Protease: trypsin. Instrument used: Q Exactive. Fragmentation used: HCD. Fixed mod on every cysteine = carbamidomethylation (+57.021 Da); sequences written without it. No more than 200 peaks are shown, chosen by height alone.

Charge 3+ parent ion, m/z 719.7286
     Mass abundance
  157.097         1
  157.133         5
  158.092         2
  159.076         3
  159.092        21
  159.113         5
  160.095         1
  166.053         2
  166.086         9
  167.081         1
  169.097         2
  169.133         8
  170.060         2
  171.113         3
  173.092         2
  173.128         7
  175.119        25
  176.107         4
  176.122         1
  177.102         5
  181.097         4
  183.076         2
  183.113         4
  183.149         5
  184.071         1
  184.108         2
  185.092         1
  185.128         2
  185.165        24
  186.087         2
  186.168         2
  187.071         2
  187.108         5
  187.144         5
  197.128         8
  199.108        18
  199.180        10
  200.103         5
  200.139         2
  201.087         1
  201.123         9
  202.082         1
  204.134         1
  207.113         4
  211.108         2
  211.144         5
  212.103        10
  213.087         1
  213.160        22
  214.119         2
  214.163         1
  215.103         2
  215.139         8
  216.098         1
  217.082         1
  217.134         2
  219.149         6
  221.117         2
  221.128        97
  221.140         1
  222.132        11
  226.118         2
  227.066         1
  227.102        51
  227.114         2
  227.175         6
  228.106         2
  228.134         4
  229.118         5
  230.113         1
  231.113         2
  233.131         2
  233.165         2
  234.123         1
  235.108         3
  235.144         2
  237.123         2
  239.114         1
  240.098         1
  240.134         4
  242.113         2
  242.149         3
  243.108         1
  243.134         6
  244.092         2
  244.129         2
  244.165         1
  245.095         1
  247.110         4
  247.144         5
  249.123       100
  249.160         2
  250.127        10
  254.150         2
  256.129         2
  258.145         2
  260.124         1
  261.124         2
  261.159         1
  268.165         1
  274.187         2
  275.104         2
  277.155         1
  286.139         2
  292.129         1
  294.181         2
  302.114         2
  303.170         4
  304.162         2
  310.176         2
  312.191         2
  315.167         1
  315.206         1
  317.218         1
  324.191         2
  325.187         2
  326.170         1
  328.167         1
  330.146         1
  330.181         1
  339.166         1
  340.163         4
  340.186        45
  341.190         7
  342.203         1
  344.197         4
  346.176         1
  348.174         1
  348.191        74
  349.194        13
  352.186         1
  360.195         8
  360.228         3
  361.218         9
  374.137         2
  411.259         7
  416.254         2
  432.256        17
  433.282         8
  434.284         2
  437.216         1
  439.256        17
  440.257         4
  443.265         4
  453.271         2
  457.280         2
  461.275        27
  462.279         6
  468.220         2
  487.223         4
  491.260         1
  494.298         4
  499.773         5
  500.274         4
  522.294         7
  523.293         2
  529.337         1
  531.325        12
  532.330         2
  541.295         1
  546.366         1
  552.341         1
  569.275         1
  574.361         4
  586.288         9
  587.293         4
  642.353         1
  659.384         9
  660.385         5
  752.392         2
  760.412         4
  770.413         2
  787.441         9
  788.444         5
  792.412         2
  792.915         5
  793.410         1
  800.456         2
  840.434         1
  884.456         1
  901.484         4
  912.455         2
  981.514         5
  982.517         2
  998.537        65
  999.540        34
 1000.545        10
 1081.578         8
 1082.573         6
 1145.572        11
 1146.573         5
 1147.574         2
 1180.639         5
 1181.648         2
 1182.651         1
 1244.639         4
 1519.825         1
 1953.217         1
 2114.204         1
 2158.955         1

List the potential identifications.
- TFVIIPELVM[Oxidation]PNQQVASVR: near certain, 99%

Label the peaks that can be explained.
158.092 is y1-NH3, 159.076 is int AS, 159.113 is int SV-CO, 169.097 is int SV-H2O, 171.113 is int VA, 175.119 is y1, 176.122 is y1+i, 183.149 is int IP-CO, 184.108 is int PN-CO, 185.165 is int VI-CO, 186.168 is int VI-CO+i, 187.108 is int SV, 199.108 is int PE-CO, 199.180 is int II-CO, 200.139 is int QV-CO, 211.144 is int IP, 212.103 is int PN, 213.160 is int VI, 214.163 is int VI+i, 215.139 is int EL-CO, 219.149 is int FV-CO, 221.128 is a2, 222.132 is a2+i, 227.102 is int PE, 227.175 is int II, 228.106 is int PE+i, 228.134 is int QV, 231.113 is b2-H2O, 240.134 is int VAS-H2O, 243.108 is int NQ, 243.134 is int EL, 245.095 is int M[Oxidation]P, 247.110 is int VM[Oxidation], 247.144 is int FV, 249.123 is b2, 250.127 is b2+i, 258.145 is int VAS, 274.187 is y2, 324.191 is int ELV-H2O, 330.181 is b3-H2O, 340.163 is int PNQ, 340.186 is int IPE, 341.190 is int IPE+i, 342.203 is int ELV, 348.191 is b3, 349.194 is b3+i, 360.195 is int LVM[Oxidation], 360.228 is int FVI, 361.218 is y3, 432.256 is y4, 433.282 is a4, 434.284 is a4+i, 439.256 is int PELV, 440.257 is int PELV+i, 443.265 is b4-H2O, 453.271 is int IIPE, 461.275 is b4, 462.279 is b4+i, 468.220 is int PNQQ, 491.260 is y9-NH3(2+), 499.773 is y9(2+), 500.274 is y9(2+)+i, 531.325 is y5, 532.330 is y5+i, 546.366 is a5, 574.361 is b5, 586.288 is int PELVM[Oxidation], 587.293 is int PELVM[Oxidation]+i, 642.353 is y6-NH3, 659.384 is y6, 660.385 is y6+i, 760.412 is y14-CH4SO(2+), 770.413 is y7-NH3, 787.441 is y7, 788.444 is y7+i, 792.412 is y14(2+), 800.456 is b7, 840.434 is y15-NH3(2+), 884.456 is y8-NH3, 901.484 is y8, 981.514 is y9-NH3, 982.517 is y9-NH3+i, 998.537 is y9, 999.540 is y9+i, 1000.545 is y9+2i, 1081.578 is y10-CH4SO, 1082.573 is y10-CH4SO+i, 1145.572 is y10, 1146.573 is y10+i, 1147.574 is y10+2i, 1180.639 is y11-CH4SO, 1181.648 is y11-CH4SO+i, 1182.651 is y11-CH4SO+2i, 1244.639 is y11, 1519.825 is y14-CH4SO

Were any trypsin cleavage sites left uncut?
There are none.

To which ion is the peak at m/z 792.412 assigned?
The peak at m/z 792.412 comes from y14(2+), that is, the last 14 residues (PELVMPNQQVASVR), charge 2+.

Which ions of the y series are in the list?
y1, y2, y3, y4, y5, y6, y7, y8, y9, y10, y11 and y14.

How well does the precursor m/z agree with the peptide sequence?
The deviation from the calculated m/z of 719.7294 is -1.1 ppm.